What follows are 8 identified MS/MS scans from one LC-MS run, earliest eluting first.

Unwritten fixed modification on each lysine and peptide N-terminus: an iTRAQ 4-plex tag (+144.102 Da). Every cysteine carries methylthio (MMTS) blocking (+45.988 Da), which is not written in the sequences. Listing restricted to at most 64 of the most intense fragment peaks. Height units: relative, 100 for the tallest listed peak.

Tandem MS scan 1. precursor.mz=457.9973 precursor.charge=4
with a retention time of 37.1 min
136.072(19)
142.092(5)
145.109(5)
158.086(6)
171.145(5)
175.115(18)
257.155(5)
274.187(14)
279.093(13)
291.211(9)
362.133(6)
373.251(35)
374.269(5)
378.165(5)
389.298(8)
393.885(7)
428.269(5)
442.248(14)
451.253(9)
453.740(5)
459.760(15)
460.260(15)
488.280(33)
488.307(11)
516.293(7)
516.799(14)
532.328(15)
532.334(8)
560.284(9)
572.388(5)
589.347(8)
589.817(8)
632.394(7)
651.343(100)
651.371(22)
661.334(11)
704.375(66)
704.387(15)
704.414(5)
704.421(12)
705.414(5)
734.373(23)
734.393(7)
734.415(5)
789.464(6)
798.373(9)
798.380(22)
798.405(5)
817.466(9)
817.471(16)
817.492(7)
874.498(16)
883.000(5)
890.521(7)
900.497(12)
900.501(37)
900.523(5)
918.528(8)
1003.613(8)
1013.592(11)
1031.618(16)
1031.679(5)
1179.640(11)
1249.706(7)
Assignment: KDGDLTIM[+15.9949]YDVVR, confident
Cleavages seen: 10 of 12 | Precursor neutral mass: 1827.960 Da
Peak assignments:
136.072(19) [unassigned]
142.092(5) [unassigned]
145.109(5) [whole tag]
158.086(6) [unassigned]
171.145(5) [unassigned]
175.115(18) [unassigned]
257.155(5) [unassigned]
274.187(14) [y2+]
279.093(13) [unassigned]
291.211(9) [unassigned]
362.133(6) [unassigned]
373.251(35) [y3+]
374.269(5) [unassigned]
378.165(5) [int(YDV)]
389.298(8) [unassigned]
393.885(7) [unassigned]
428.269(5) [unassigned]
442.248(14) [unassigned]
451.253(9) [b6-NH3++]
453.740(5) [p-NH3++++]
459.760(15) [b6++]
460.260(15) [b6++ isotope]
488.280(33) [y4+]
488.307(11) [unassigned]
516.293(7) [b7++]
516.799(14) [unassigned]
532.328(15) [unassigned]
532.334(8) [b2+]
560.284(9) [unassigned]
572.388(5) [unassigned]
589.347(8) [b3+]
589.817(8) [b8++]
632.394(7) [unassigned]
651.343(100) [y5+]
651.371(22) [unassigned]
661.334(11) [unassigned]
704.375(66) [unassigned]
704.387(15) [b4+]
704.414(5) [unassigned]
704.421(12) [unassigned]
705.414(5) [unassigned]
734.373(23) [unassigned]
734.393(7) [unassigned]
734.415(5) [unassigned]
789.464(6) [a5+]
798.373(9) [unassigned]
798.380(22) [y6+]
798.405(5) [unassigned]
817.466(9) [b5+]
817.471(16) [unassigned]
817.492(7) [unassigned]
874.498(16) [unassigned]
883.000(5) [unassigned]
890.521(7) [a6+]
900.497(12) [unassigned]
900.501(37) [b6-H2O+]
900.523(5) [unassigned]
918.528(8) [b6+]
1003.613(8) [unassigned]
1013.592(11) [b7-H2O+]
1031.618(16) [b7+]
1031.679(5) [unassigned]
1179.640(11) [unassigned]
1249.706(7) [unassigned]

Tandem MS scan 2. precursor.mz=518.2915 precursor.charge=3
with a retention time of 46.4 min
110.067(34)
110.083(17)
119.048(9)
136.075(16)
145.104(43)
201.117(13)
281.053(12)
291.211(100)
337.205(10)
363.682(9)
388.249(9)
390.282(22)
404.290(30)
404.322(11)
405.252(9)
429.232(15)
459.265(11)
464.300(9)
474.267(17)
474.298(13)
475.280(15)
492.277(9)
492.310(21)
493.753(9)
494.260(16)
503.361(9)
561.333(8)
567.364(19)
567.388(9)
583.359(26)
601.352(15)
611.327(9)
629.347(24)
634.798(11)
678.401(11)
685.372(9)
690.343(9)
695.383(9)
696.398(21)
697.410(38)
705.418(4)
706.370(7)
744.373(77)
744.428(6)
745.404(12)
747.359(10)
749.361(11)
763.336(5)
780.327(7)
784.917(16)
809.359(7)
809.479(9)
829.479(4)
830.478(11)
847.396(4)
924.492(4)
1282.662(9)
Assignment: FLSHDIEYIK, confident
Cleavages seen: 7 of 9 | Precursor neutral mass: 1551.853 Da
Peak assignments:
110.067(34) [unassigned]
110.083(17) [unassigned]
119.048(9) [unassigned]
136.075(16) [immonium Y]
145.104(43) [unassigned]
201.117(13) [unassigned]
281.053(12) [unassigned]
291.211(100) [y1+]
337.205(10) [unassigned]
363.682(9) [b5-H2O++]
388.249(9) [unassigned]
390.282(22) [unassigned]
404.290(30) [y2+]
404.322(11) [unassigned]
405.252(9) [b2+]
429.232(15) [b6++]
459.265(11) [unassigned]
464.300(9) [a3+]
474.267(17) [unassigned]
474.298(13) [unassigned]
475.280(15) [unassigned]
492.277(9) [unassigned]
492.310(21) [unassigned]
493.753(9) [b7++]
494.260(16) [unassigned]
503.361(9) [unassigned]
561.333(8) [unassigned]
567.364(19) [y3+]
567.388(9) [unassigned]
583.359(26) [unassigned]
601.352(15) [a4+]
611.327(9) [b4-H2O+]
629.347(24) [b4+]
634.798(11) [unassigned]
678.401(11) [unassigned]
685.372(9) [unassigned]
690.343(9) [unassigned]
695.383(9) [unassigned]
696.398(21) [y4+]
697.410(38) [unassigned]
705.418(4) [unassigned]
706.370(7) [unassigned]
744.373(77) [b5+]
744.428(6) [unassigned]
745.404(12) [unassigned]
747.359(10) [unassigned]
749.361(11) [unassigned]
763.336(5) [unassigned]
780.327(7) [unassigned]
784.917(16) [unassigned]
809.359(7) [unassigned]
809.479(9) [y5+]
829.479(4) [unassigned]
830.478(11) [unassigned]
847.396(4) [unassigned]
924.492(4) [unassigned]
1282.662(9) [unassigned]

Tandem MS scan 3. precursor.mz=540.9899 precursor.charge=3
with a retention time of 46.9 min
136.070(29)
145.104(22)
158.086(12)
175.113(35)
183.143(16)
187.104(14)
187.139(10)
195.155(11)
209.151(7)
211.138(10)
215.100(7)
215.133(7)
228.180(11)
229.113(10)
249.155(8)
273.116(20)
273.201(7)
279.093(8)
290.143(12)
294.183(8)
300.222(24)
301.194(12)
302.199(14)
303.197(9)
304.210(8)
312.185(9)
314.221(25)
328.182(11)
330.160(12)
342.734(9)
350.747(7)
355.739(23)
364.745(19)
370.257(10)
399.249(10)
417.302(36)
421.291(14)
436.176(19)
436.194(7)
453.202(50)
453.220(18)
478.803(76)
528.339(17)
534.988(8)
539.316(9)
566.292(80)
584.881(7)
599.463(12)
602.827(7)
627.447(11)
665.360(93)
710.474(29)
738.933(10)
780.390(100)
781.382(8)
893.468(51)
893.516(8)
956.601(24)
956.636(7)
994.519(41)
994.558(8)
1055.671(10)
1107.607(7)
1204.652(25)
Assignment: KPLTLDVIYDR, confident
Cleavages seen: 9 of 10 | Precursor neutral mass: 1619.948 Da
Peak assignments:
136.070(29) [unassigned]
145.104(22) [unassigned]
158.086(12) [unassigned]
175.113(35) [unassigned]
183.143(16) [unassigned]
187.104(14) [unassigned]
187.139(10) [unassigned]
195.155(11) [unassigned]
209.151(7) [unassigned]
211.138(10) [unassigned]
215.100(7) [int(DV)]
215.133(7) [unassigned]
228.180(11) [unassigned]
229.113(10) [unassigned]
249.155(8) [unassigned]
273.116(20) [y2-NH3+]
273.201(7) [unassigned]
279.093(8) [unassigned]
290.143(12) [y2+]
294.183(8) [unassigned]
300.222(24) [unassigned]
301.194(12) [unassigned]
302.199(14) [unassigned]
303.197(9) [unassigned]
304.210(8) [unassigned]
312.185(9) [unassigned]
314.221(25) [b3++]
328.182(11) [unassigned]
330.160(12) [unassigned]
342.734(9) [unassigned]
350.747(7) [unassigned]
355.739(23) [b4-H2O++]
364.745(19) [b4++]
370.257(10) [unassigned]
399.249(10) [unassigned]
417.302(36) [b1+]
421.291(14) [b5++]
436.176(19) [y3-NH3+]
436.194(7) [unassigned]
453.202(50) [y3+]
453.220(18) [unassigned]
478.803(76) [b6++]
528.339(17) [b7++]
534.988(8) [p-H2O+++]
539.316(9) [unassigned]
566.292(80) [y4+]
584.881(7) [b8++]
599.463(12) [unassigned]
602.827(7) [y10++]
627.447(11) [b3+]
665.360(93) [y5+]
710.474(29) [b4-H2O+]
738.933(10) [unassigned]
780.390(100) [y6+]
781.382(8) [unassigned]
893.468(51) [y7+]
893.516(8) [unassigned]
956.601(24) [b6+]
956.636(7) [unassigned]
994.519(41) [y8+]
994.558(8) [unassigned]
1055.671(10) [b7+]
1107.607(7) [y9+]
1204.652(25) [y10+]

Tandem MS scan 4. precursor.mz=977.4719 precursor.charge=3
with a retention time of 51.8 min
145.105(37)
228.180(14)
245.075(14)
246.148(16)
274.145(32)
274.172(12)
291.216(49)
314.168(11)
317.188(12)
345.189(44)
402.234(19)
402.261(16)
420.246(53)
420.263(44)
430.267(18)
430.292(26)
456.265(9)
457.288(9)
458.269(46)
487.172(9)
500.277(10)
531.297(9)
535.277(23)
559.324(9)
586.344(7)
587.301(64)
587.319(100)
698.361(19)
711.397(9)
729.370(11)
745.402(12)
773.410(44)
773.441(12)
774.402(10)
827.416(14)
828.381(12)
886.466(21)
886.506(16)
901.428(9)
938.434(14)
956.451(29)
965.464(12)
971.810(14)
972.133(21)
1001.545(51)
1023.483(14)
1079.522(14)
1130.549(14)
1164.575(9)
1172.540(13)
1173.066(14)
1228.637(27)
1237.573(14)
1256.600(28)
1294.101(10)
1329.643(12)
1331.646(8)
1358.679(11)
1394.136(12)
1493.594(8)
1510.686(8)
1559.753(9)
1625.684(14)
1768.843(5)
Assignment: EALEWLDENQNSEKEEYDEK, confident
Cleavages seen: 13 of 19 | Precursor neutral mass: 2929.394 Da
Peak assignments:
145.105(37) [unassigned]
228.180(14) [unassigned]
245.075(14) [unassigned]
246.148(16) [unassigned]
274.145(32) [unassigned]
274.172(12) [unassigned]
291.216(49) [y1+]
314.168(11) [unassigned]
317.188(12) [unassigned]
345.189(44) [b2+]
402.234(19) [unassigned]
402.261(16) [unassigned]
420.246(53) [unassigned]
420.263(44) [y2+]
430.267(18) [unassigned]
430.292(26) [unassigned]
456.265(9) [unassigned]
457.288(9) [unassigned]
458.269(46) [b3+]
487.172(9) [unassigned]
500.277(10) [unassigned]
531.297(9) [unassigned]
535.277(23) [y3+]
559.324(9) [a4+]
586.344(7) [unassigned]
587.301(64) [unassigned]
587.319(100) [b4+]
698.361(19) [y4+]
711.397(9) [unassigned]
729.370(11) [unassigned]
745.402(12) [a5+]
773.410(44) [b5+]
773.441(12) [unassigned]
774.402(10) [unassigned]
827.416(14) [unassigned]
828.381(12) [unassigned]
886.466(21) [b6+]
886.506(16) [unassigned]
901.428(9) [unassigned]
938.434(14) [y6-H2O+]
956.451(29) [y6+]
965.464(12) [y13++]
971.810(14) [p-NH3+++]
972.133(21) [unassigned]
1001.545(51) [unassigned]
1023.483(14) [unassigned]
1079.522(14) [y15++]
1130.549(14) [b8+]
1164.575(9) [unassigned]
1172.540(13) [y16++]
1173.066(14) [unassigned]
1228.637(27) [y7+]
1237.573(14) [unassigned]
1256.600(28) [unassigned]
1294.101(10) [unassigned]
1329.643(12) [unassigned]
1331.646(8) [unassigned]
1358.679(11) [unassigned]
1394.136(12) [unassigned]
1493.594(8) [unassigned]
1510.686(8) [unassigned]
1559.753(9) [unassigned]
1625.684(14) [unassigned]
1768.843(5) [unassigned]

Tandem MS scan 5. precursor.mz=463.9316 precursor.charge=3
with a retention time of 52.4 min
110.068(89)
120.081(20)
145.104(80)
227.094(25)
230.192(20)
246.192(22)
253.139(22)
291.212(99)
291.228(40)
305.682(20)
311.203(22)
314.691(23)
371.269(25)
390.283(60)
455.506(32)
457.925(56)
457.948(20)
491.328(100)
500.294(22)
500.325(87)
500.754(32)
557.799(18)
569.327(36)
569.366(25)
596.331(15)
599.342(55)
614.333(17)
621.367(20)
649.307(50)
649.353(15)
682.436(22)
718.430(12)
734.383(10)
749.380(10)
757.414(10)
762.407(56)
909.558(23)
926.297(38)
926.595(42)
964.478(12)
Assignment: LLECIHTVK, confident
Cleavages seen: 7 of 8 | Precursor neutral mass: 1388.773 Da
Peak assignments:
110.068(89) [immonium H]
120.081(20) [unassigned]
145.104(80) [unassigned]
227.094(25) [unassigned]
230.192(20) [unassigned]
246.192(22) [unassigned]
253.139(22) [unassigned]
291.212(99) [y1+]
291.228(40) [unassigned]
305.682(20) [unassigned]
311.203(22) [unassigned]
314.691(23) [y4++]
371.269(25) [b2+]
390.283(60) [y2+]
455.506(32) [unassigned]
457.925(56) [p-H2O+++]
457.948(20) [unassigned]
491.328(100) [y3+]
500.294(22) [unassigned]
500.325(87) [b3+]
500.754(32) [b7++]
557.799(18) [y8-H2O++]
569.327(36) [unassigned]
569.366(25) [unassigned]
596.331(15) [unassigned]
599.342(55) [unassigned]
614.333(17) [unassigned]
621.367(20) [unassigned]
649.307(50) [b4+]
649.353(15) [unassigned]
682.436(22) [unassigned]
718.430(12) [unassigned]
734.383(10) [unassigned]
749.380(10) [unassigned]
757.414(10) [unassigned]
762.407(56) [b5+]
909.558(23) [unassigned]
926.297(38) [unassigned]
926.595(42) [unassigned]
964.478(12) [unassigned]

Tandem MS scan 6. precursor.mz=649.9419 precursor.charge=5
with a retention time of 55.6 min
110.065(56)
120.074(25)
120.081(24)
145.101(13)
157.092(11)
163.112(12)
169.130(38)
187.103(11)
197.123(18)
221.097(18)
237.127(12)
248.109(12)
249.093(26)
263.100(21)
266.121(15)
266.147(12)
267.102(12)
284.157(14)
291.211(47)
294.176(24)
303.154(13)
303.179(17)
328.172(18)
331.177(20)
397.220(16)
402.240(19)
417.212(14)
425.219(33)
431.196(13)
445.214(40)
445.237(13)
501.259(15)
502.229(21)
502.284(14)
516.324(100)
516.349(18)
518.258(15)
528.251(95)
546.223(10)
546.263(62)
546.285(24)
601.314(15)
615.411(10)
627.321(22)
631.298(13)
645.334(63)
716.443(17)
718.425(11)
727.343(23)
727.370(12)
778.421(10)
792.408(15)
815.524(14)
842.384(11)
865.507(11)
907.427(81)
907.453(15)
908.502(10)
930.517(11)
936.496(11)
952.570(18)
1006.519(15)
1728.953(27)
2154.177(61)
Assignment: GENTVFDVSPPVMPVSVEHQHVTVPQK, confident
Cleavages seen: 13 of 26 | Precursor neutral mass: 3244.673 Da
Peak assignments:
110.065(56) [unassigned]
120.074(25) [unassigned]
120.081(24) [immonium F]
145.101(13) [unassigned]
157.092(11) [unassigned]
163.112(12) [unassigned]
169.130(38) [unassigned]
187.103(11) [unassigned]
197.123(18) [unassigned]
221.097(18) [unassigned]
237.127(12) [unassigned]
248.109(12) [unassigned]
249.093(26) [unassigned]
263.100(21) [unassigned]
266.121(15) [unassigned]
266.147(12) [unassigned]
267.102(12) [unassigned]
284.157(14) [unassigned]
291.211(47) [y1+]
294.176(24) [unassigned]
303.154(13) [unassigned]
303.179(17) [a2+]
328.172(18) [unassigned]
331.177(20) [b2+]
397.220(16) [unassigned]
402.240(19) [y2-NH3+]
417.212(14) [unassigned]
425.219(33) [int(PPVM)]
431.196(13) [unassigned]
445.214(40) [b3+]
445.237(13) [unassigned]
501.259(15) [unassigned]
502.229(21) [unassigned]
502.284(14) [unassigned]
516.324(100) [y3+]
516.349(18) [unassigned]
518.258(15) [unassigned]
528.251(95) [b4-H2O+]
546.223(10) [unassigned]
546.263(62) [b4+]
546.285(24) [unassigned]
601.314(15) [unassigned]
615.411(10) [unassigned]
627.321(22) [b5-H2O+]
631.298(13) [unassigned]
645.334(63) [b5+]
716.443(17) [y5+]
718.425(11) [unassigned]
727.343(23) [unassigned]
727.370(12) [unassigned]
778.421(10) [unassigned]
792.408(15) [b6+]
815.524(14) [y6+]
842.384(11) [unassigned]
865.507(11) [unassigned]
907.427(81) [b7+]
907.453(15) [unassigned]
908.502(10) [unassigned]
930.517(11) [y15++]
936.496(11) [unassigned]
952.570(18) [y7+]
1006.519(15) [unassigned]
1728.953(27) [y14+]
2154.177(61) [unassigned]

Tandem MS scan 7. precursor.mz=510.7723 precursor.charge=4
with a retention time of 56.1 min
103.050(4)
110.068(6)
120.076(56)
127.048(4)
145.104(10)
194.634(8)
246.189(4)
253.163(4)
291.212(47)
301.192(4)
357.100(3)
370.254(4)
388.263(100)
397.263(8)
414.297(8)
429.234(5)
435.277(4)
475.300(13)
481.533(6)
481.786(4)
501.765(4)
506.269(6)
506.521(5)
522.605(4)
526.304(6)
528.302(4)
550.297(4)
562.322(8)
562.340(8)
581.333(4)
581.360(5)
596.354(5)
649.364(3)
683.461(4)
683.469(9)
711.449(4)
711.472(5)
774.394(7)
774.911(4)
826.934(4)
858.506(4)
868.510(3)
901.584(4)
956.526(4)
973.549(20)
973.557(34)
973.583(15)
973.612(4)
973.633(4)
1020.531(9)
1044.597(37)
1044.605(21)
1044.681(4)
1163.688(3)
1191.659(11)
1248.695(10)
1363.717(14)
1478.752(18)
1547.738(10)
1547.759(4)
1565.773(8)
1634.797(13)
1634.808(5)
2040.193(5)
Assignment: IRPSLFDAFGDDSSPK, confident
Cleavages seen: 11 of 15 | Precursor neutral mass: 2039.060 Da
Peak assignments:
103.050(4) [unassigned]
110.068(6) [unassigned]
120.076(56) [unassigned]
127.048(4) [unassigned]
145.104(10) [unassigned]
194.634(8) [y2++]
246.189(4) [unassigned]
253.163(4) [unassigned]
291.212(47) [y1+]
301.192(4) [unassigned]
357.100(3) [unassigned]
370.254(4) [unassigned]
388.263(100) [y2+]
397.263(8) [b2-NH3+]
414.297(8) [b2+]
429.234(5) [unassigned]
435.277(4) [unassigned]
475.300(13) [y3+]
481.533(6) [unassigned]
481.786(4) [unassigned]
501.765(4) [unassigned]
506.269(6) [p-H2O++++]
506.521(5) [p-NH3++++]
522.605(4) [unassigned]
526.304(6) [unassigned]
528.302(4) [unassigned]
550.297(4) [unassigned]
562.322(8) [unassigned]
562.340(8) [y4+]
581.333(4) [unassigned]
581.360(5) [b4-NH3+]
596.354(5) [unassigned]
649.364(3) [unassigned]
683.461(4) [unassigned]
683.469(9) [a5+]
711.449(4) [unassigned]
711.472(5) [b5+]
774.394(7) [b13-H2O++]
774.911(4) [unassigned]
826.934(4) [unassigned]
858.506(4) [unassigned]
868.510(3) [unassigned]
901.584(4) [unassigned]
956.526(4) [b7-NH3+]
973.549(20) [unassigned]
973.557(34) [b7+]
973.583(15) [unassigned]
973.612(4) [unassigned]
973.633(4) [unassigned]
1020.531(9) [p++]
1044.597(37) [b8+]
1044.605(21) [unassigned]
1044.681(4) [unassigned]
1163.688(3) [unassigned]
1191.659(11) [b9+]
1248.695(10) [b10+]
1363.717(14) [b11+]
1478.752(18) [b12+]
1547.738(10) [unassigned]
1547.759(4) [b13-H2O+]
1565.773(8) [b13+]
1634.797(13) [b14-H2O+]
1634.808(5) [unassigned]
2040.193(5) [unassigned]

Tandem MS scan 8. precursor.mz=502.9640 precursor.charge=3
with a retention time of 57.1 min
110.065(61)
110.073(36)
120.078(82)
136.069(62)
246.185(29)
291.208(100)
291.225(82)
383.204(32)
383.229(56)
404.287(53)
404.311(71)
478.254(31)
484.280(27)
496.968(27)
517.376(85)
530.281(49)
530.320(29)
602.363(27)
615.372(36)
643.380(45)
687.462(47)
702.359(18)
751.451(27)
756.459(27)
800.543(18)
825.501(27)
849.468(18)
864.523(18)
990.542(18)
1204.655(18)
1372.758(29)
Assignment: THFLLSM[+15.9949]LIK, fairly confident
Cleavages seen: 4 of 9 | Precursor neutral mass: 1505.870 Da
Peak assignments:
110.065(61) [unassigned]
110.073(36) [immonium H]
120.078(82) [unassigned]
136.069(62) [unassigned]
246.185(29) [unassigned]
291.208(100) [unassigned]
291.225(82) [unassigned]
383.204(32) [unassigned]
383.229(56) [unassigned]
404.287(53) [unassigned]
404.311(71) [unassigned]
478.254(31) [unassigned]
484.280(27) [unassigned]
496.968(27) [p-H2O+++]
517.376(85) [y3+]
530.281(49) [b3+]
530.320(29) [unassigned]
602.363(27) [unassigned]
615.372(36) [a4+]
643.380(45) [b4+]
687.462(47) [unassigned]
702.359(18) [unassigned]
751.451(27) [y5+]
756.459(27) [b5+]
800.543(18) [unassigned]
825.501(27) [unassigned]
849.468(18) [unassigned]
864.523(18) [y6+]
990.542(18) [unassigned]
1204.655(18) [unassigned]
1372.758(29) [unassigned]

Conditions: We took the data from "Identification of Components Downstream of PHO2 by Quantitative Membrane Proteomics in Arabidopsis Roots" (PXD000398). The biological material was derived from Arabidopsis thaliana. The study searched for proteins downstream of the ubiquitin-conjugating enzyme PHO2 in Arabidopsis roots. It used iTRAQ-labelled quantitative membrane proteomics, comparing wild type and the pho2 mutant under two phosphate growth conditions, with SCX-fractionated replicate sets. Conditions of this sample: material: root; fraction: SCX fraction 48. Protein cleavage by trypsin. MS instrument: TripleTOF 5600.